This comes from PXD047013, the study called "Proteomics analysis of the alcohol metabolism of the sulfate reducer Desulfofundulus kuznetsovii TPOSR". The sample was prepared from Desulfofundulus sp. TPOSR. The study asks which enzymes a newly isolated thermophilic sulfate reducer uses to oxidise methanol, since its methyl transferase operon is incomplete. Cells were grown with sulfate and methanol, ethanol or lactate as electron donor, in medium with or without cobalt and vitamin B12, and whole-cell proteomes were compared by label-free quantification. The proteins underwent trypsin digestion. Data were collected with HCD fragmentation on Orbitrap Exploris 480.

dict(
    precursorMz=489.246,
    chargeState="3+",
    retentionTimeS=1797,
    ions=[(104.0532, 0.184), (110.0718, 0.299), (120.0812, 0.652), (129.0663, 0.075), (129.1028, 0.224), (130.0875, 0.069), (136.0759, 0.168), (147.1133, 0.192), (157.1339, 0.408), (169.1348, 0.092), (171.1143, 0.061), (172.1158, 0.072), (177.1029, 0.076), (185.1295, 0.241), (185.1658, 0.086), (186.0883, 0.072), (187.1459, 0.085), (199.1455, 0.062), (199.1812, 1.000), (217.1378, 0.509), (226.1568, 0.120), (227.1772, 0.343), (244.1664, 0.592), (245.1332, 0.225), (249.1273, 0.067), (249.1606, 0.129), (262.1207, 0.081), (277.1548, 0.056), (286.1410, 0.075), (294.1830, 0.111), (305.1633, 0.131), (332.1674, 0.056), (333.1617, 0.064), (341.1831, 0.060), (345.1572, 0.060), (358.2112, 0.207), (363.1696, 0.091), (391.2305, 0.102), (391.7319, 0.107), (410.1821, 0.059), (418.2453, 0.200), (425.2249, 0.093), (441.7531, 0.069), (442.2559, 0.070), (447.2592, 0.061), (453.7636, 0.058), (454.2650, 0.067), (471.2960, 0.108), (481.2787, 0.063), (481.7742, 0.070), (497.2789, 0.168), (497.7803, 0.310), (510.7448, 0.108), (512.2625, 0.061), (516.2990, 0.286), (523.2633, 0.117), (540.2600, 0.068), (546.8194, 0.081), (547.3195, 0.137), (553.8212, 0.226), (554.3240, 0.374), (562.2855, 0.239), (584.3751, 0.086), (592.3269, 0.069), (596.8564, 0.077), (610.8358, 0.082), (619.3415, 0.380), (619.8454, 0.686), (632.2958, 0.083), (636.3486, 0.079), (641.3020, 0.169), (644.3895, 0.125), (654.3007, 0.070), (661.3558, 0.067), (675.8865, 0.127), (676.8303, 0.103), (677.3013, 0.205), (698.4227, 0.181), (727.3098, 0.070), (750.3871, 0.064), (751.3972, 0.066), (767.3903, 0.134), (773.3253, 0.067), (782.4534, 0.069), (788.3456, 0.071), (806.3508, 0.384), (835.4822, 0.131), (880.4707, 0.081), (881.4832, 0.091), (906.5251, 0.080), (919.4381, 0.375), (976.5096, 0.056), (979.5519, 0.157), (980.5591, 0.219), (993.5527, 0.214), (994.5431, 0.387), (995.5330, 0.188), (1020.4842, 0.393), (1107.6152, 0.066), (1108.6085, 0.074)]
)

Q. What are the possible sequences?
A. IAGGFTLEDHMFK
How sure: confident, 99%

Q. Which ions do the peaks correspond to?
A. imm(M) = 104.0532 | imm(H) = 110.0718 | imm(F) = 120.0812 | y1-H2O+ = 129.1028 | y1-NH3+ = 130.0875 | y1+ = 147.1133 | a2+ = 157.1339 | b2+ = 185.1295 | AGG internal = 186.0883 | GGF internal = 262.1207 | y2-NH3+ = 277.1548 | y2+ = 294.1830 | GGFT internal = 363.1696 | y3+ = 425.2249 | y8++ = 510.7448 | y4+ = 562.2855 | y11-H2O++ = 632.2958 | y11++ = 641.3020 | y12++ = 676.8303 | y5+ = 677.3013 | y6-H2O+ = 788.3456 | y6+ = 806.3508 | y7+ = 919.4381 | y8+ = 1020.4842